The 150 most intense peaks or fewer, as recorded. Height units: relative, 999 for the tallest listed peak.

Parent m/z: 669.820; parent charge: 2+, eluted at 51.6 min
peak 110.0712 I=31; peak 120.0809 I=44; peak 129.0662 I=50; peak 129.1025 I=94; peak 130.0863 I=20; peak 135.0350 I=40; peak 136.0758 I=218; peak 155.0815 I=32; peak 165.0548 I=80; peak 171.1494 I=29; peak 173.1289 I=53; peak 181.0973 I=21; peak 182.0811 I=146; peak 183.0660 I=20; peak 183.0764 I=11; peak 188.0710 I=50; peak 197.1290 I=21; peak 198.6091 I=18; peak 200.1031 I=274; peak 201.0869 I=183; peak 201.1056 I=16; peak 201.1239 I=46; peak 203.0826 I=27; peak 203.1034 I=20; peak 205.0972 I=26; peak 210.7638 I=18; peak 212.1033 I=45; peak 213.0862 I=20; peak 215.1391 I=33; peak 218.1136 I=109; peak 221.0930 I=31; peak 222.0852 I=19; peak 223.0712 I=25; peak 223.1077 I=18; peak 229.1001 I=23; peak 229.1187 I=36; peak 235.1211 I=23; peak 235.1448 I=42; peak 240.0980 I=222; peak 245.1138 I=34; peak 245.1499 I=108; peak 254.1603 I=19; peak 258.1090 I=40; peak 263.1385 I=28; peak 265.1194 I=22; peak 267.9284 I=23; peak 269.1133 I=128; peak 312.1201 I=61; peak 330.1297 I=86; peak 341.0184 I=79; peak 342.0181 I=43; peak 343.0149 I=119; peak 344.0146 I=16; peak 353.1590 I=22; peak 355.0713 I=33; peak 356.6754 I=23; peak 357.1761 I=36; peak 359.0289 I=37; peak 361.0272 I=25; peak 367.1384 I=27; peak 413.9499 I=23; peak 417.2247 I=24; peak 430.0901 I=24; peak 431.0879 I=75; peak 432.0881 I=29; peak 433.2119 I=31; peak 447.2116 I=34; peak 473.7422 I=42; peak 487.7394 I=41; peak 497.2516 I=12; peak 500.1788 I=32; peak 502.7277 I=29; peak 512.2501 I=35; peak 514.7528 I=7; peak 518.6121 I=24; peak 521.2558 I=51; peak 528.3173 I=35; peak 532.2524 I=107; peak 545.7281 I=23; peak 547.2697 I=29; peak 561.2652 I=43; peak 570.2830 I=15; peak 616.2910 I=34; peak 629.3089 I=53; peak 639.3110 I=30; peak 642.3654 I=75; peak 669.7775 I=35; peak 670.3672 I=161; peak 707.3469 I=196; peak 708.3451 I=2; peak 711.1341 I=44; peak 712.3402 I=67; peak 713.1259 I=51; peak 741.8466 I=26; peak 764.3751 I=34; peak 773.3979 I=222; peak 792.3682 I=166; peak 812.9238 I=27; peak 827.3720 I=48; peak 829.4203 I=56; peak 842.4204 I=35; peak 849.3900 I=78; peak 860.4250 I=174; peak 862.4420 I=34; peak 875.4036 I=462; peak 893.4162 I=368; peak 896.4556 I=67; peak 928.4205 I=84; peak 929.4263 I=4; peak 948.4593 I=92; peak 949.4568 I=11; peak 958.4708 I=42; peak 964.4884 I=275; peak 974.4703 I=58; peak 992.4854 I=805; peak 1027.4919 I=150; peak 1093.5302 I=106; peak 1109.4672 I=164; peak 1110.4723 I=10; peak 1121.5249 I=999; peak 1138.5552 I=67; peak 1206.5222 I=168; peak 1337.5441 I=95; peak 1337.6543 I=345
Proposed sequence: YPRDPYTVEQA
Estimated confidence: confident, 99%
Theoretical neutral mass: 1337.6252 Da
Cleavages seen: 7 of 10
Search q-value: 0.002
Organism: Homo sapiens
Precursor neutral mass: 1337.625 Da
Residues the ladder does not order: Y1-R3, Q10-A11
What each peak is: y2 at 218.1136, y5 at 547.2697, b3 at 417.2247, b4 at 532.2524, b5 at 629.3089, b6 at 792.3682, b7 at 893.4162, b7++ at 447.2116, b8 at 992.4854, b9 at 1121.5249, b9++ at 561.2652, y2-H2O at 200.1031, y2-NH3 at 201.0869, y3-NH3 at 330.1297, b7-H2O at 875.4036, b8-H2O at 974.4703, b8-H2O++ at 487.7394, b10-H2O++ at 616.2910, a6 at 764.3751, a8 at 964.4884, a9 at 1093.5302, TV-CO internal at 173.1289, TV internal at 201.1239, DP internal at 213.0862, VE internal at 229.1187, EQ-H2O internal at 240.0980, PR internal at 254.1603, EQ internal at 258.1090, YT internal at 265.1194, VEQ internal at 357.1761, immonium Y at 136.0758, y2-H2O isotope at 201.1056

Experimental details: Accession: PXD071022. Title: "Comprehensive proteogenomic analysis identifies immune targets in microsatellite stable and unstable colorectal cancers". The biological material was derived from Homo sapiens. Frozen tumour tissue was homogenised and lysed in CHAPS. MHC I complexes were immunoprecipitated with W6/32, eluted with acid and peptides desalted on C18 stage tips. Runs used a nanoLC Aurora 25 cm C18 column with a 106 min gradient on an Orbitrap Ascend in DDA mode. Conditions of this sample: material: primary tumor tissue (colon); clinical group: colorectal adenocarcinoma; extract: HLA class I peptides (W6/32 immunoprecipitation). A protease was not used on the sample before the peptides were measured. Spectra from Orbitrap Ascend.